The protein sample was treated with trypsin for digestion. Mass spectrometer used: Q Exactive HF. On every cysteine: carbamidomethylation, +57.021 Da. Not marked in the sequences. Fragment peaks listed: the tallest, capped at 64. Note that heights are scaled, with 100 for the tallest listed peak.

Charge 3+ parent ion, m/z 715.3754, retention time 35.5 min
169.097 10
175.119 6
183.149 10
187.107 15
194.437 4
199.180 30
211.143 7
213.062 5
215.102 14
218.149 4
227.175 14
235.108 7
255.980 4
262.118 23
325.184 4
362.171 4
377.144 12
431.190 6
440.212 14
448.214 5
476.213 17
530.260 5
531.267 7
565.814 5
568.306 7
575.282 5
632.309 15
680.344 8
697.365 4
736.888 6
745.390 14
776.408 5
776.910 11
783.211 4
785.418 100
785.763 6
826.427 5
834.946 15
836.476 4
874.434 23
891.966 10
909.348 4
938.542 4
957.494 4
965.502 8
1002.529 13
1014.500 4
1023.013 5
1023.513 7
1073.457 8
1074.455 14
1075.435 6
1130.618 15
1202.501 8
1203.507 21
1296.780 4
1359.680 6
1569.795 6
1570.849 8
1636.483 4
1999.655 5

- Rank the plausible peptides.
  VDFNVPLNDKKEITNNQR - 0.99

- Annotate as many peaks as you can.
  785.418 is b7, 262.118 is internal-FN, 874.434 is y7, 476.213 is b4, 187.107 is a2, 1130.618 is y9, 632.309 is y5, 834.946 is y14++, 745.390 is y6, 215.102 is b2, 440.212 is internal-PLND, 1002.529 is y8, 377.144 is internal-DFN, 776.910 is y13-NH3++, 183.149 is internal-PL-CO, 891.966 is y15++, 680.344 is y11++, 965.502 is y16++, 531.267 is y4, 211.143 is internal-PL, 568.306 is internal-PLNDK, 1023.513 is y17++ isotope, 175.119 is y1, 1359.680 is y11, 736.888 is y12++, 776.408 is y13-H2O++, 448.214 is a4, 575.282 is b5, 826.427 is y14-NH3++, 565.814 is y9++, 1023.013 is y17++, 325.184 is internal-PLN, 1014.500 is b9, 362.171 is b3

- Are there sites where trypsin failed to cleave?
  2 missed, following K10 and K11.

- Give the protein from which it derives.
  Phosphoglycerate kinase (ASPBRDRAFT_121608, A0A1L9UQT3), residues 23 to 40.